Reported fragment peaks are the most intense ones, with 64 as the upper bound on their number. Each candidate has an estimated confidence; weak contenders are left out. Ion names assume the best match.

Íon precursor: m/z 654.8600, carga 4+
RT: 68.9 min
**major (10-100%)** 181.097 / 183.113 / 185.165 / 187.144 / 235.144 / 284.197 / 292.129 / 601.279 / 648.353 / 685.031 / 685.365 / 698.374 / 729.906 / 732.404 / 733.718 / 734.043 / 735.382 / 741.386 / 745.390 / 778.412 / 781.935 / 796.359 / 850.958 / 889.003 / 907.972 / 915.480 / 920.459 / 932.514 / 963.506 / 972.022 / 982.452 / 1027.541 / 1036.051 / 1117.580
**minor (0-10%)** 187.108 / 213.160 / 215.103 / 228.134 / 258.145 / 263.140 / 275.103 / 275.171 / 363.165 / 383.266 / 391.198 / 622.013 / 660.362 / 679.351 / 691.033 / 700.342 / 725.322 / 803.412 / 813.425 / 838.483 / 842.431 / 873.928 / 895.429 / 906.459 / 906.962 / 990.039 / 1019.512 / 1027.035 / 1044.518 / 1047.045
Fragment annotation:
- 972.022: y16++
- 915.480: y15++
- 284.197: b3
- 1036.051: y17++
- 729.906: y12++
- 850.958: y14++
- 292.129: internal-YQ
- 1117.580: y18++
- 1027.541: y17-NH3++
- 745.390: y18+++
- 235.144: internal-VY-CO
- 185.165: internal-IV-CO
- 648.353: y16+++
- 963.506: y16-NH3++
- 778.412: y19+++
- 213.160: internal-IV
- 906.962: y15-NH3++
- 391.198: internal-VYQ
- 263.140: internal-VY
- 691.033: y17+++
- 383.266: b4
ID: GLIVYQLENQPSEFRRIESPLK
Est. probability: 90%
Theoretical neutral mass: 2615.4071 Da
Bond coverage: 7 of 21
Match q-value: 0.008
Precursor neutral mass: 2615.411 Da
Stretches of unproven order: G1-I3, N9-Q10, P11-K22

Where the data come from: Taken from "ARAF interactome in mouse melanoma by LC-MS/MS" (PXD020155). Origin (species): Mus musculus. NP40 lysis; anti-ARAF immunoprecipitation with protein-A magnetic beads; on-bead trypsin/LysC digestion; C18 StageTip desalting; nanoLC on a 50 cm C18 column; Q Exactive HF-X, data-dependent top-20 HCD, label-free. The sample: strain: NRAS-mutated mouse melanoma cells; material: cultured melanoma cells; medium: HAM F-12 with 10% fetal bovine serum; extract: anti-ARAF immunoprecipitation, on-bead tryptic digest. Digest: trypsin. Fragmentation was carried out by HCD, with Q Exactive HF-X as the instrument.